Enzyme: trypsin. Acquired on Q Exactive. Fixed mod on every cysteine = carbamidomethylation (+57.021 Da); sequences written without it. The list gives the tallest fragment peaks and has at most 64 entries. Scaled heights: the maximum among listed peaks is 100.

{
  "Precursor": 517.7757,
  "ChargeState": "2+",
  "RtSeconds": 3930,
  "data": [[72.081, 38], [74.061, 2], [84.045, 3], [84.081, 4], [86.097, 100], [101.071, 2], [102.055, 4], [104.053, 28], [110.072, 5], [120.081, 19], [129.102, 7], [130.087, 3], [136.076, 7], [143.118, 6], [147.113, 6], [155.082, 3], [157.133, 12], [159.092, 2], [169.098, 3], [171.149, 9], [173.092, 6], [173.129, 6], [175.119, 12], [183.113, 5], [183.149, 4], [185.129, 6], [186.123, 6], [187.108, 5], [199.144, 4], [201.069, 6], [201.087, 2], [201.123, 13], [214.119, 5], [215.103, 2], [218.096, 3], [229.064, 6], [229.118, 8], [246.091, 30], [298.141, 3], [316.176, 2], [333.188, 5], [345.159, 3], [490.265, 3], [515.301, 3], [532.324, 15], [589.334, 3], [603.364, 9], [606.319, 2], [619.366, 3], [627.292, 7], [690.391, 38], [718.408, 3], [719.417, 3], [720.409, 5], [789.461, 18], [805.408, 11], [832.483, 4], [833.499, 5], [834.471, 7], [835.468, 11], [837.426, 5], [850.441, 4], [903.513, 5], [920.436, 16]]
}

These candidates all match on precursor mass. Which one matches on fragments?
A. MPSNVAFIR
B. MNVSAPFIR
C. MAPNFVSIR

It is B, MNVSAPFIR. Matched fragment ions of the b and y series: 3 for A, 8 for B and 3 for C.

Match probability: 99%
Labelled peaks:
  72.081 imm. V
  86.097 imm. L/I
  104.053 imm. M
  120.081 imm. F
  169.098 int AP
  175.119 y1
  186.123 int NV-CO
  187.108 int VS
  214.119 int NV
  218.096 a2
  229.064 b2-NH3
  246.091 b2
  345.159 b3
  515.301 y4-NH3
  532.324 y4
  603.364 y5
  690.391 y6
  789.461 y7
  903.513 y8